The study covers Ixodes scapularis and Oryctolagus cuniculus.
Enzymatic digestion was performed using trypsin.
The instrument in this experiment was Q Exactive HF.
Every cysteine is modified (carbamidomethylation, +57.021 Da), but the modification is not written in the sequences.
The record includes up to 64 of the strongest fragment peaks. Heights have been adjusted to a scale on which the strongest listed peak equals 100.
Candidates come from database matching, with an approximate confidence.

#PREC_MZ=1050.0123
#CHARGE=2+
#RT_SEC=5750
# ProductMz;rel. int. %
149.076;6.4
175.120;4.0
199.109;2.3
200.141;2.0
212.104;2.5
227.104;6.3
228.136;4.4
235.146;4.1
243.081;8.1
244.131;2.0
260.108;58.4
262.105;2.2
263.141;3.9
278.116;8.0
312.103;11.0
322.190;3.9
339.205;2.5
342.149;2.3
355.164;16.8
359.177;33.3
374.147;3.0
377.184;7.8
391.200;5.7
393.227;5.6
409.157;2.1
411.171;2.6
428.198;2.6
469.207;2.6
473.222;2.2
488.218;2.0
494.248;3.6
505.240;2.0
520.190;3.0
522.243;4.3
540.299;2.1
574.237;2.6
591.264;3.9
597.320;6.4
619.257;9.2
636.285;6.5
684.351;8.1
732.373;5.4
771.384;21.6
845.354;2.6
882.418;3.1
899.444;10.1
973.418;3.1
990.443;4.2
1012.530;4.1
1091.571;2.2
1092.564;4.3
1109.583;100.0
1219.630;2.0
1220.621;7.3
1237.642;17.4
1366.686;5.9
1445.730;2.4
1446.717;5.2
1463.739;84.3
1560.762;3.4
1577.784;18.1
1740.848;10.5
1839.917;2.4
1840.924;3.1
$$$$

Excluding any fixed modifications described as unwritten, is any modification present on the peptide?
Negative.

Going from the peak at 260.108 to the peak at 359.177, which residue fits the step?
Observed 99.069, residue mass 99.068, matched to valine (V).

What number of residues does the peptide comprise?
Residue count: 18.

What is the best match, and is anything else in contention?
  MQVYNPEQPLQSSGFAFR	0.99

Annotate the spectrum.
[(175.120, "y1"), (322.190, "y2"), (393.227, "y3"), (540.299, "y4"), (597.320, "y5"), (684.351, "y6"), (771.384, "y7"), (899.444, "y8"), (1012.530, "y9"), (1109.583, "y10"), (1237.642, "y11"), (1366.686, "y12"), (1463.739, "y13"), (732.373, "y13^2"), (1577.784, "y14"), (1740.848, "y15"), (1839.917, "y16"), (260.108, "b2"), (359.177, "b3"), (522.243, "b4"), (636.285, "b5"), (990.443, "b8"), (882.418, "y8-17"), (1091.571, "y10-18"), (1092.564, "y10-17"), (1219.630, "y11-18"), (1220.621, "y11-17"), (1445.730, "y13-18"), (1446.717, "y13-17"), (1560.762, "y14-17"), (243.081, "b2-17"), (342.149, "b3-17"), (619.257, "b5-17"), (845.354, "b7-17"), (973.418, "b8-17"), (494.248, "a4"), (199.109, "internal-PE-28"), (200.141, "internal-QV-28"), (212.104, "internal-NP"), (227.104, "internal-PE"), (228.136, "internal-QV"), (235.146, "internal-VY-28"), (263.141, "internal-VY"), (278.116, "internal-YN"), (339.205, "internal-QPL"), (355.164, "internal-PEQ"), (377.184, "internal-VYN"), (391.200, "internal-QVY"), (469.207, "internal-NPEQ"), (1840.924, "y16 isotope")]

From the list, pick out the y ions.
y1, y2, y3, y4, y5, y6, y7, y8, y9, y10, y11, y12, y13, y14, y15 and y16.